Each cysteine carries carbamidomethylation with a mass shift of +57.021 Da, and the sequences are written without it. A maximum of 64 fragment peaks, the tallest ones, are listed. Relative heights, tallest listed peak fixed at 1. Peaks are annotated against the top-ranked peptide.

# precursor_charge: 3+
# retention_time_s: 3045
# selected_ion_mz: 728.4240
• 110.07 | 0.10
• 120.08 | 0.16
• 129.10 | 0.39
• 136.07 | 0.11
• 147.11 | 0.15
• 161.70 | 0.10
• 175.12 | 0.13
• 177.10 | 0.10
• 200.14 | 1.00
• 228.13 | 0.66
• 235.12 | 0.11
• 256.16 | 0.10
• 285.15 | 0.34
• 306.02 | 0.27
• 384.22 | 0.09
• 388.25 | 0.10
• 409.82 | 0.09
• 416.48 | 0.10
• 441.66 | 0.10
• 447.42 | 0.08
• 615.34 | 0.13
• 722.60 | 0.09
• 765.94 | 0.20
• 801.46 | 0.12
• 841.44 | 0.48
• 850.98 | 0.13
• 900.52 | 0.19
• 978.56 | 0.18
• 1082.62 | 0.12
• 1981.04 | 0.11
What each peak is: 175.12 y(1), 615.34 y(5), 841.44 y(7), 1082.62 y(9), 765.94 y(13)^2, 801.46 y(14)^2, 850.98 y(15)^2, 900.52 y(16)^2, 978.56 y(18)^2, 228.13 b(2), 285.15 b(3), 384.22 b(4), 200.14 a(2), 235.12 PH internal, 110.07 imm H
Peptide call: NLGVVVAPHTLKLPEEPITR
Match confidence: very strong, 99%
Calculated monoisotopic mass: 2182.2474 Da
Mass error: +1.3 ppm
Matched intensity: 66%
Cleavages seen: 10 of 19
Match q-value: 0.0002
Taxon: Homo sapiens
Precursor neutral mass: 2182.250 Da

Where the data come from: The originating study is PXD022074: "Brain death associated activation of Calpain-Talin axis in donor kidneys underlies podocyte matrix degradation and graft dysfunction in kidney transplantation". Organism of origin: Homo sapiens. Sample details: run type: fraction series; material: kidney cortex biopsy, pooled; fraction: gel slice 19. Digested with trypsin. The instrument was Q Exactive HF.